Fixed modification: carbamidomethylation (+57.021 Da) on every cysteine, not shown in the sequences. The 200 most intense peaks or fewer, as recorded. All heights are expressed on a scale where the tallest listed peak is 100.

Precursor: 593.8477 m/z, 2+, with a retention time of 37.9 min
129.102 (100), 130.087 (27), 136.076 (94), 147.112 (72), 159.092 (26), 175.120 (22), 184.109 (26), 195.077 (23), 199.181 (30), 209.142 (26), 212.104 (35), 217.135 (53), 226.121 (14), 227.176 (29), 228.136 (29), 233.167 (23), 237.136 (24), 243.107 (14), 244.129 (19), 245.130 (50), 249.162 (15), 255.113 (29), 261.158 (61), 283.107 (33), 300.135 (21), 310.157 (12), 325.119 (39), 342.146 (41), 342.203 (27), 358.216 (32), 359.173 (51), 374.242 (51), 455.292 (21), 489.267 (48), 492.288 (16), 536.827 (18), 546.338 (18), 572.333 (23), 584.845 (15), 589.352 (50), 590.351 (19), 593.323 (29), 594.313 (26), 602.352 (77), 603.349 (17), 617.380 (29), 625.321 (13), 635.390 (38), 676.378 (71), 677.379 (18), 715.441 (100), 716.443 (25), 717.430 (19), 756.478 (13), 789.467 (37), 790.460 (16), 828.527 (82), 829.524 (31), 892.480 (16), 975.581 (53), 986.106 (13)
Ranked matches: {"NPFLLIDINK": 0.99}
PTMs: none
Chemical formula: C56H91N13O15
Theoretical neutral mass: 1185.6758 Da
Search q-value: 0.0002
Precursor neutral mass: 1185.681 Da
Stretches of unproven order: none
Labelled peaks: 129.10 y1-H2O, 130.09 y1-NH3, 147.11 y1, 184.11 a2, 195.08 b2-NH3, 199.18 LL-CO internal, 212.10 b2, 217.14 PF-CO internal, 227.18 LL internal, 228.14 IN internal, 244.13 y2-NH3, 245.13 PF internal, 261.16 y2, 342.15 b3-NH3, 342.20 LID internal, 358.22 y6 2+, 359.17 b3, 374.24 y3, 455.29 LLID internal, 489.27 y4, 536.83 y9 2+, 584.85 parent-H2O 2+, 602.35 y5, 715.44 y6, 716.44 y6 M+1, 828.53 y7, 829.52 y7 M+1, 975.58 y8

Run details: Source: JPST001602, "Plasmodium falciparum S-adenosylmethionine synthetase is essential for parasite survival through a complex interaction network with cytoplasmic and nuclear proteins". Conditions of this sample: organism: Plasmodium falciparum; strain: NF54; extract: streptavidin pull-down of biotinylated proteins; method: nanoLC-MS/MS Orbitrap Exploris 480 DDA positive mode. Protease: trypsin. Peptides were fragmented with HCD.